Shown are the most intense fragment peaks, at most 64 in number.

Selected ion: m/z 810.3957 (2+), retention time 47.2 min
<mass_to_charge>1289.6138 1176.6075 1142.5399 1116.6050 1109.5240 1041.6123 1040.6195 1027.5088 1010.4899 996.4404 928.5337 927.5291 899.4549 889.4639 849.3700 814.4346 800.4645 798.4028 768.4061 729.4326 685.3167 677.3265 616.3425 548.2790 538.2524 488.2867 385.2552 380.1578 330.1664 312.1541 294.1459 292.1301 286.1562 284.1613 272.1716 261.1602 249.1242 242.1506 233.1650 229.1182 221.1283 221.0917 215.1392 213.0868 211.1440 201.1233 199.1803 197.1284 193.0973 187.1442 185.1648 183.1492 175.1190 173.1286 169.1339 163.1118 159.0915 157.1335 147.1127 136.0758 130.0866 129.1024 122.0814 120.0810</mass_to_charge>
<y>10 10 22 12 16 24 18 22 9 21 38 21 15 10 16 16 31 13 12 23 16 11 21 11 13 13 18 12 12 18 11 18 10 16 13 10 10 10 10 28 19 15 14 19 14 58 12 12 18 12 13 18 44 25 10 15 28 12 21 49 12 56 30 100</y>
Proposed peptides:
  YSFILFGDEPFER: 90%
Mods: none
Molecular formula: C78H106N16O22
Mass error: +6.2 ppm
Bond coverage: 6 of 12
Annotation: 175.1190: y1 +R, 548.2790: y4 +PFE, 677.3265: y5 +E, 849.3700: y7 +GD, 996.4404: y8 +F, 1109.5240: y9 +L, 380.1578: b3-H2O, 120.0810: imm(F), 136.0758: imm(Y)

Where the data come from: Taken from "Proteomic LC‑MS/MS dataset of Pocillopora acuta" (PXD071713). Organism of origin: Pocillopora acuta. Conditions of this sample: material: whole larvae (pool of 10); time: stage 4 settler. Proteolytic enzyme: trypsin. Run on Q Exactive HF, fragmented with HCD.